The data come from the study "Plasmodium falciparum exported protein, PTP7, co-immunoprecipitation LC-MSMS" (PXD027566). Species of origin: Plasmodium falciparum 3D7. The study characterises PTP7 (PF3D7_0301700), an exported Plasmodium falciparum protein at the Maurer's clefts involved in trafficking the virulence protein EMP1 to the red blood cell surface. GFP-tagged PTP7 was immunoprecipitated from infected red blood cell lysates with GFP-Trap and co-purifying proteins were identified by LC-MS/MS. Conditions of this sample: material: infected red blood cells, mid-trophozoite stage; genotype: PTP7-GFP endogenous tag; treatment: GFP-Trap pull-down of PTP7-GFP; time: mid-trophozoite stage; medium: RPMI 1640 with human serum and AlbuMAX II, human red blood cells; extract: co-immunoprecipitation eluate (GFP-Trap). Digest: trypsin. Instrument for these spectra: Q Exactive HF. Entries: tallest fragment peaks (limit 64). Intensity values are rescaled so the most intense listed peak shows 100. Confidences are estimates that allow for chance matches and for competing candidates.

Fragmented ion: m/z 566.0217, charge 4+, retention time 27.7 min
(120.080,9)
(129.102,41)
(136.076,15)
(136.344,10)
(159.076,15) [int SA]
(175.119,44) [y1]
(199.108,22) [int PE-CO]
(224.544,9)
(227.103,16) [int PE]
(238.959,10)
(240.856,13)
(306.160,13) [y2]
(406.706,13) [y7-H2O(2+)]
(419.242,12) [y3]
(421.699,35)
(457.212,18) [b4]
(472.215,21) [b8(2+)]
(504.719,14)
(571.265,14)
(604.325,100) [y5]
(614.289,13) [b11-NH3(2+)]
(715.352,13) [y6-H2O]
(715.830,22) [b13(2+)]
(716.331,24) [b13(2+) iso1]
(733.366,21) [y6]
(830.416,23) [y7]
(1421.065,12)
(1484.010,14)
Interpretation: RNADNKEDLTSADPEGQIMR with an M+1 precursor
Confidence: 90%
Calculated monoisotopic mass: 2259.0550 Da
Intensity explained: 67%
Bond coverage: 8 of 19
Source protein: Glycophorin-binding protein 130 (GBP130, Q8I6U8)
Species: Plasmodium falciparum
Observed mass: 2260.058 Da (M+1 peak)